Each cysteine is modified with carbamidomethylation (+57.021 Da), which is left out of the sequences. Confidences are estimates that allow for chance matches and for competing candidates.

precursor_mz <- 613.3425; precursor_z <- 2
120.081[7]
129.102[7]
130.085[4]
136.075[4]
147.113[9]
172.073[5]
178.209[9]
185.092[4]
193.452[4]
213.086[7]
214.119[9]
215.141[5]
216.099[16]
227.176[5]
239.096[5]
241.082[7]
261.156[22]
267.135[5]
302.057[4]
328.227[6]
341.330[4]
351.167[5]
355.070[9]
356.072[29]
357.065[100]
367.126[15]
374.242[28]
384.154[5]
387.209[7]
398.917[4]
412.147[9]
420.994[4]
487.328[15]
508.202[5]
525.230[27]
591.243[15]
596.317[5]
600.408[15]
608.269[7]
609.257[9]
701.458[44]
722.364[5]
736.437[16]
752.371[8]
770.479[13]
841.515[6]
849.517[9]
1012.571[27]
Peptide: (-17.03)-QEGNLTLLLNK 0.99
Mods: cyclisation to pyroglutamate on the N-terminus; Theoretical neutral mass: 1224.6714 Da; Mass error: -0.8 ppm; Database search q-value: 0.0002; Protein: Cohesin subunit SA-1 isoform X1 (LOC113498292, A0A7E5W0K6); Location: 674-684; Protein's organism: Trichoplusia ni; Observed mass: 1224.670 Da; Order taken from the database: Q1-E2, G3-N4
Fragment ions: {"y6": 701.458, "y3": 374.242, "b5": 525.230, "y2": 261.156, "y5": 600.408, "y4": 487.328, "b6-NH3": 609.257, "y1": 147.113, "b4": 412.147, "y1-H2O": 129.102, "a2": 213.086, "b2": 241.082, "b6-H2O": 608.269, "b5-NH3": 508.202, "a4": 384.154, "y1-NH3": 130.085}

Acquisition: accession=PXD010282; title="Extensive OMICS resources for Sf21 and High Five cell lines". Organisms in this study: Spodoptera frugiperda and Trichoplusia ni. Proteins were digested with trypsin. Peaks come from MaxQuant's processed lists, in which most multiply charged fragments are given as 1+.